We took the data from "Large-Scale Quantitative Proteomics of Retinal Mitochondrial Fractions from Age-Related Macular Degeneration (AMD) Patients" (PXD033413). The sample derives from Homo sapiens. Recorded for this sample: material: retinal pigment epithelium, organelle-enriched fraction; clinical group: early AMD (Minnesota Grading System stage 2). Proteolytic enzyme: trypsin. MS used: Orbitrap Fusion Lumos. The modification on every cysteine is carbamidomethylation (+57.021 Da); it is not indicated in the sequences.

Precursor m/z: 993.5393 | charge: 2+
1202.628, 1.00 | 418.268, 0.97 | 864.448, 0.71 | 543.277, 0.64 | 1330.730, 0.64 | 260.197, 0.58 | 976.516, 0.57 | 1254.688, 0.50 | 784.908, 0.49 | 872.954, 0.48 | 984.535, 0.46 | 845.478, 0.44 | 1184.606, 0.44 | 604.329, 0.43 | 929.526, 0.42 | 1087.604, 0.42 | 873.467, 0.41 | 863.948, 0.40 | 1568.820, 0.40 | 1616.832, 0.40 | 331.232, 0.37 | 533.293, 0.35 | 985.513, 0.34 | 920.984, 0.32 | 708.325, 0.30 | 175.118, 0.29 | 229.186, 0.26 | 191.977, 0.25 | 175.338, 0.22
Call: KLEGDLKDLELQADSAIK
Assignment confidence: 99%
Competing matches: none in contention
Mods: none
Calculated mass: 1985.0681 Da
Intensity explained: 74%
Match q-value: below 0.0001
Protein match: Myosin-11 (MYH11, P35749)
Organism: Homo sapiens
Identified fragments:
- y11, 1202.628
- y4, 418.268
- y16-NH3^2, 864.448
- b5, 543.277
- y12, 1330.730
- y2, 260.197
- b11, 1254.688
- b14^2, 784.908
- y16^2, 872.954
- precursor-H2O^2, 984.535
- y8, 845.478
- y11-H2O, 1184.606
- y6, 604.329
- y10, 1087.604
- b16^2, 863.948
- b14, 1568.820
- y3, 331.232
- y5, 533.293
- y17-NH3^2, 920.984